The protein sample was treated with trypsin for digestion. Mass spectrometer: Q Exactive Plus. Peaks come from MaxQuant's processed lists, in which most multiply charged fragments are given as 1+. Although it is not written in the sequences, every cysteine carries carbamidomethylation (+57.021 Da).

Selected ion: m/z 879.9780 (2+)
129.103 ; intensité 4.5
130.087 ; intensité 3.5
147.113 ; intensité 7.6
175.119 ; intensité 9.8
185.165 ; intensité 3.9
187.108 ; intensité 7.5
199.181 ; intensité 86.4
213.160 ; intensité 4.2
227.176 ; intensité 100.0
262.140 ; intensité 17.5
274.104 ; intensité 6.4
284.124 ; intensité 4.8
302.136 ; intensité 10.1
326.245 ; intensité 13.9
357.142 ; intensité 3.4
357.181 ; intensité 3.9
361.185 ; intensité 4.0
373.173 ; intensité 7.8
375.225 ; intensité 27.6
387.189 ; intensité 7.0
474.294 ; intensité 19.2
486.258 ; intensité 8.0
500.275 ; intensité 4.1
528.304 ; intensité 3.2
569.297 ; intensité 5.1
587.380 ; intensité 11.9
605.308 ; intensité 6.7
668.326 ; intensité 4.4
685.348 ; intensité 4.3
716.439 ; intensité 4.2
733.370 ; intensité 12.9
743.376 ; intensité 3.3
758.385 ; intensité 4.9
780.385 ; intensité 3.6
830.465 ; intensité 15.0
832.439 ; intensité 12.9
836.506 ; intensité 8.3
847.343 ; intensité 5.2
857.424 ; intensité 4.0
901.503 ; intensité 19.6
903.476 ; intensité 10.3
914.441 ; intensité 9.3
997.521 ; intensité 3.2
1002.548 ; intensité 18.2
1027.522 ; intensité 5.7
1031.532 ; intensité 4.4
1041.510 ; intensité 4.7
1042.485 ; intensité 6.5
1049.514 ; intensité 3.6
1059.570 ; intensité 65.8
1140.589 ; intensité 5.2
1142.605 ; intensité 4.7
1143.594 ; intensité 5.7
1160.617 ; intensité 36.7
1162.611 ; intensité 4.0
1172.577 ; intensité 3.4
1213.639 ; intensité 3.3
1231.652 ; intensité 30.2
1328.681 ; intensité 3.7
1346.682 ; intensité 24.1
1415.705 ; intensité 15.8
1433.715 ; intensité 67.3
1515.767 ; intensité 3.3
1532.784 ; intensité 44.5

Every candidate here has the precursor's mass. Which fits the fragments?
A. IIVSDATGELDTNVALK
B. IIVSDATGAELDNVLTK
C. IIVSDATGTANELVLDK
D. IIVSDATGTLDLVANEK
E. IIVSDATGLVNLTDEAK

IIVSDATGTANELVLDK, labeled C. Matched fragment ions of the b and y series: 11 for A, 11 for B, 18 for C, 12 for D and 11 for E.

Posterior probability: 0.99
Fragment annotation:
- b2, 227.176
- a2, 199.181
- y14, 1433.715
- y10, 1059.570
- y15, 1532.784
- y11, 1160.617
- y12, 1231.652
- y3, 375.225
- y13, 1346.682
- y8, 901.503
- y4, 474.294
- y9, 1002.548
- y2, 262.140
- y14-18, 1415.705
- y7, 830.465
- b3, 326.245
- y5, 587.380
- int. VSD, 302.136
- int. VSDA, 373.173
- y1, 147.113
- int. VS, 187.108
- int. SDA, 274.104
- y11-17, 1143.594
- y15-17(2+), 758.385
- int. VSD-18, 284.124
- y11-18, 1142.605
- y1-18, 129.103
- int. IV, 213.160
- int. NEL, 357.181
- int. IV-28, 185.165
- y13-18, 1328.681
- y1-17, 130.087
- b12, 1172.577
- y15-17, 1515.767
- y12-18, 1213.639
- b5, 528.304